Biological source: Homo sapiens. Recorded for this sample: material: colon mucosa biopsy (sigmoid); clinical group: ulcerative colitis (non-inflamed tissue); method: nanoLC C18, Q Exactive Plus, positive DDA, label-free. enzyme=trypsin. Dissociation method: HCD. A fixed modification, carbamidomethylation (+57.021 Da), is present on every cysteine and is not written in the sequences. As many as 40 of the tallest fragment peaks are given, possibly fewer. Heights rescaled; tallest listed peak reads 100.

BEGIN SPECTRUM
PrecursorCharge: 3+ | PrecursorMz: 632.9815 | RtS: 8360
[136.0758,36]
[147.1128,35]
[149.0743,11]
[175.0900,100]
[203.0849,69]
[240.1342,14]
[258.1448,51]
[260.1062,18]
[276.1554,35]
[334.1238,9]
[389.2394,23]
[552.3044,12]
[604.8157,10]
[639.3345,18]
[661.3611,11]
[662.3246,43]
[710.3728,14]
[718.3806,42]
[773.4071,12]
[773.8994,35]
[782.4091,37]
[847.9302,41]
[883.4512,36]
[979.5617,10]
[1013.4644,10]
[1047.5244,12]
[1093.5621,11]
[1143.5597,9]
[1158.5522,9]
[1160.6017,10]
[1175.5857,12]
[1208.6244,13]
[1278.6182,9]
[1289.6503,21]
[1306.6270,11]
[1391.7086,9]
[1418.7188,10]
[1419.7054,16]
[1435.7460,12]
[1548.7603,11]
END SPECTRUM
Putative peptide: MAMQNLNDRLASYLEK
Confidence: very strong
Mods: none; Cleavages seen: 13 of 15; Source protein: Keratin, type I cytoskeletal 20 (KRT20, P35900); Position in protein: 72-87; Neutral mass: 1895.923 Da; Stretches of unproven order: N7-D8, R9-L10
Peak identities: immonium Y 136.0758, y_1 147.1128, a_2 175.0900, b_2 203.0849, y_2-H2O 258.1448, int. MQ 260.1062, y_2 276.1554, b_3 334.1238, y_3 389.2394, y_4 552.3044, y_10²⁺ 604.8157, y_5 639.3345, y_11²⁺ 661.3611, y_6 710.3728, y_12²⁺ 718.3806, y_13-H2O²⁺ 773.4071, y_13-NH3²⁺ 773.8994, y_13²⁺ 782.4091, y_14²⁺ 847.9302, y_15²⁺ 883.4512, y_8 979.5617, y_10 1208.6244, y_12-NH3 1418.7188, y_12 1435.7460